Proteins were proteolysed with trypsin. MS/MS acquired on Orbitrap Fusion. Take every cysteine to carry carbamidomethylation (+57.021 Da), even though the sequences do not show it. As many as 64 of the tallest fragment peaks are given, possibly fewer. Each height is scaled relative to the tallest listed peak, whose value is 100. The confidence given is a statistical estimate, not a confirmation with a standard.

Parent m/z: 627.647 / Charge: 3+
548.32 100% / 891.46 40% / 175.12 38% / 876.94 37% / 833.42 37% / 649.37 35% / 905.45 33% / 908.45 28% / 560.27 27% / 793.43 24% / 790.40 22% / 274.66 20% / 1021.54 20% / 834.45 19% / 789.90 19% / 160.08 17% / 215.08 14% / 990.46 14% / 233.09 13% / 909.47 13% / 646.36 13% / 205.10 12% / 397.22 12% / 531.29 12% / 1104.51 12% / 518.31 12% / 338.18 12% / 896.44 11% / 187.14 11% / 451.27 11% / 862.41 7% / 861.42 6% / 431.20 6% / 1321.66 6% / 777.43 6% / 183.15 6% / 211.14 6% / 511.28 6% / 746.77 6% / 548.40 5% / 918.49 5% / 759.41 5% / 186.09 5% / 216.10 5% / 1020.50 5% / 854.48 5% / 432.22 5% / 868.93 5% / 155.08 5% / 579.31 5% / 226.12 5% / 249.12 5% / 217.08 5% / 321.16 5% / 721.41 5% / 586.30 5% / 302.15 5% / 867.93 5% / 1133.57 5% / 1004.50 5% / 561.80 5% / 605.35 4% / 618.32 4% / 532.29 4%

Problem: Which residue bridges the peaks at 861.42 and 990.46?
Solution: With a residue mass of 129.04, glutamate (E) matches the gap of 129.04.

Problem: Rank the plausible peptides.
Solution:
#1 AGSSTRPGFEGGQTPLYR: 99%

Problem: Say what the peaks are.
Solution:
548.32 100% y4 / 891.46 40% y8 / 175.12 38% y1 / 876.94 37% y16^2+ / 833.42 37% y15^2+ / 649.37 35% y5 / 905.45 33% y17^2+ / 908.45 28% ? / 560.27 27% b6 / 793.43 24% ? / 790.40 22% y14^2+ isotope / 274.66 20% y4^2+ / 1021.54 20% ? / 834.45 19% y7 / 789.90 19% y14^2+ / 160.08 17% ? / 215.08 14% ? / 990.46 14% b10 / 233.09 13% ? / 909.47 13% ? / 646.36 13% ? / 205.10 12% ? / 397.22 12% ? / 531.29 12% y4-17 / 1104.51 12% b12 / 518.31 12% ? / 338.18 12% y2 / 896.44 11% y17-18^2+ / 187.14 11% ? / 451.27 11% y3 / 862.41 7% ? / 861.42 6% b9 / 431.20 6% internal PGFE / 1321.66 6% y12 / 777.43 6% y6 / 183.15 6% internal PL-28 / 211.14 6% internal PL / 511.28 6% ? / 746.77 6% ? / 548.40 5% ? / 918.49 5% ? / 759.41 5% y6-18 / 186.09 5% internal GQ / 216.10 5% b3 / 1020.50 5% y9 / 854.48 5% ? / 432.22 5% internal SSTR / 868.93 5% ? / 155.08 5% internal PG / 579.31 5% ? / 226.12 5% ? / 249.12 5% ? / 217.08 5% ? / 321.16 5% y2-17 / 721.41 5% ? / 586.30 5% ? / 302.15 5% internal PGF / 867.93 5% y16-18^2+ / 1133.57 5% ? / 1004.50 5% ? / 561.80 5% ? / 605.35 4% ? / 618.32 4% ? / 532.29 4% ?

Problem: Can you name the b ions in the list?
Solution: b3, b6, b9, b10 and b12.

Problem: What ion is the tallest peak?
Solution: Ion y4 is the peak at m/z 548.32: the last 4 residues (PLYR), charge 1+.